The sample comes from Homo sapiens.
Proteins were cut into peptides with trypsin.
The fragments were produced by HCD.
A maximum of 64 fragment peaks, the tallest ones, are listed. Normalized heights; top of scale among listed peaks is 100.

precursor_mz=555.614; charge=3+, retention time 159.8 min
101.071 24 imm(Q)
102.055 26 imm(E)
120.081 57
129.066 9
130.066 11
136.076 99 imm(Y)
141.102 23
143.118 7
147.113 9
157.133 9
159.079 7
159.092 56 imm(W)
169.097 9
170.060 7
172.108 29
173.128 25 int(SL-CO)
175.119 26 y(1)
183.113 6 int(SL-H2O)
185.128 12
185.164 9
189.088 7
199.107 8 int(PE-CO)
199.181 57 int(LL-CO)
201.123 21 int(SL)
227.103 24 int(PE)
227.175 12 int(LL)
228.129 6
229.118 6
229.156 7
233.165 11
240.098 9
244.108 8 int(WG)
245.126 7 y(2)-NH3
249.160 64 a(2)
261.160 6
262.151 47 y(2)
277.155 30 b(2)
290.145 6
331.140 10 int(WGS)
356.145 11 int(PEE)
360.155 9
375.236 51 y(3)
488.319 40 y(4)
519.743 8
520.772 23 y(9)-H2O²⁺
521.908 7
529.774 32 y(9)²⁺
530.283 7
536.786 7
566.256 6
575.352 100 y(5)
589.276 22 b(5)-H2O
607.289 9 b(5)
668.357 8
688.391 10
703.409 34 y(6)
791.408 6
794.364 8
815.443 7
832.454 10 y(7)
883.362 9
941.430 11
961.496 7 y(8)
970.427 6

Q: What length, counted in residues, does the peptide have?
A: 14 residues in total.

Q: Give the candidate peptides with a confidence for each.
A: IYWGSPEEQSLLSR
Reliability: very strong, 99%

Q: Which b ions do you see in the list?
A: b2 and b5.

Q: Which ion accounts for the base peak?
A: m/z 575.352 represents y(5), namely the last 5 residues (SLLSR), charge 1+.

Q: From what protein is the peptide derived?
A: Tumor protein p63-regulated gene 1 protein (TPRG1, Q6ZUI0), residues 168 to 181.

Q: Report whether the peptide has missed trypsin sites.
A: No.